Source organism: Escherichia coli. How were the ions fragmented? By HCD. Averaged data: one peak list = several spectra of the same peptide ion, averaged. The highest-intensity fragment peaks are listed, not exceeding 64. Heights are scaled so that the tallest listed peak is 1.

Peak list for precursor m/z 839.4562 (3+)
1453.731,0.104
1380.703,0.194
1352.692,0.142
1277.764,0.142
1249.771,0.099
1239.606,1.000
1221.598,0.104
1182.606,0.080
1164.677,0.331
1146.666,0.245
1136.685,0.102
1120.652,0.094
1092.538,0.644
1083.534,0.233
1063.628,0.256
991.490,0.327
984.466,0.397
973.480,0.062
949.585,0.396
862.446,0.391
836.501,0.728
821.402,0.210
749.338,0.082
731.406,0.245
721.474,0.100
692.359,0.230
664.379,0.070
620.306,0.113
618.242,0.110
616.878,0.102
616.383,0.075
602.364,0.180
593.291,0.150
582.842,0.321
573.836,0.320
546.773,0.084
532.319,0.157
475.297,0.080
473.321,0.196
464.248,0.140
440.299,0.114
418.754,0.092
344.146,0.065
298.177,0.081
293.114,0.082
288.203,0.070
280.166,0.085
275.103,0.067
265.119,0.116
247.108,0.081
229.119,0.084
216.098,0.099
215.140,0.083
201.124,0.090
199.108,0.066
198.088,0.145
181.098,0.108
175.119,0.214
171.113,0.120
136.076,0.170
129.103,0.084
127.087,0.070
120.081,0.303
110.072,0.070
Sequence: VALRPLADINTIFTEMEEGKIR (99%)
Modified residues: none
Molecular formula: C111H186N30O34S
Explained intensity: 71%
Bond coverage: 16 of 21
From protein: Alcohol dehydrogenase, propanol-preferring (adhP, P39451)
Position in protein: 306-327
Interpreted peaks: 120.081: Imm-F | 171.113: b2+ | 175.119: y1+ | 198.088: internal-NT-H2O | 201.124: internal-DI-CO | 215.140: internal-TI | 216.098: internal-NT | 229.119: internal-DI | 288.203: y2+ | 418.754: b8++ | 440.299: b4+ | 473.321: y4+ | 475.297: b9++ | 532.319: b10++ | 546.773: y9++ | 573.836: b11-H2O++ | 582.842: b11++ | 602.364: y5+ | 620.306: y10++ | 721.474: b7+ | 731.406: y6+ | 836.501: b8+ | 862.446: y7+ | 949.585: b9+ | 973.480: y8-H2O+ | 991.490: y8+ | 1063.628: b10+ | 1092.538: y9+ | 1136.685: a11+ | 1146.666: b11-H2O+ | 1164.677: b11+ | 1221.598: y10-H2O+ | 1239.606: y10+ | 1249.771: a12+ | 1277.764: b12+ | 1352.692: y11+ | 1453.731: y12+